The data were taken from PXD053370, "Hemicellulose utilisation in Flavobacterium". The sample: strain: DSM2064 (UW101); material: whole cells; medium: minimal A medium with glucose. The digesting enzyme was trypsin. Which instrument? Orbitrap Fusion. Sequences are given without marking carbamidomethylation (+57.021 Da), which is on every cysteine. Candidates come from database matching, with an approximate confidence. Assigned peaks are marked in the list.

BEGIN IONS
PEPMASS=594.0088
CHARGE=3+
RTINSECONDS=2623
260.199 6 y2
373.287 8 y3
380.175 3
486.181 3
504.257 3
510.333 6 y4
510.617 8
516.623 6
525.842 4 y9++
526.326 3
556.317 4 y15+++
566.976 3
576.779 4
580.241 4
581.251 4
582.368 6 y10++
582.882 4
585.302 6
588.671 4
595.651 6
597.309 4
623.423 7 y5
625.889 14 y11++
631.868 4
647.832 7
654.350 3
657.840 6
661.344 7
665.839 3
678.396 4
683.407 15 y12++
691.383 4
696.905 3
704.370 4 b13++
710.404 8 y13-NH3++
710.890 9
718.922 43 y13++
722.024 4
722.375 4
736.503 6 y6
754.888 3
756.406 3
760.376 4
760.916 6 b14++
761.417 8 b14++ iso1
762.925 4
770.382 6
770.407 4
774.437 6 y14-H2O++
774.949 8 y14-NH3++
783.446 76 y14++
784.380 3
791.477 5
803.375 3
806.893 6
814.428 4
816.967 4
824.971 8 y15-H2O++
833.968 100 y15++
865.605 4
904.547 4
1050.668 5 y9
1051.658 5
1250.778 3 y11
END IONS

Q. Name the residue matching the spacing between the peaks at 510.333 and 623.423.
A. The peaks are 113.090 apart, matching leucine or isoleucine (L/I) with residue mass 113.084.

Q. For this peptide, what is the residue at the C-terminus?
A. Lysine, i.e. K.

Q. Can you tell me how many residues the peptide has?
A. Number of residues: 16.

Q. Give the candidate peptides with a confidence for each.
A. ITEADSIADKILHLLK
Estimated probability: 99%
Runners-up: n/a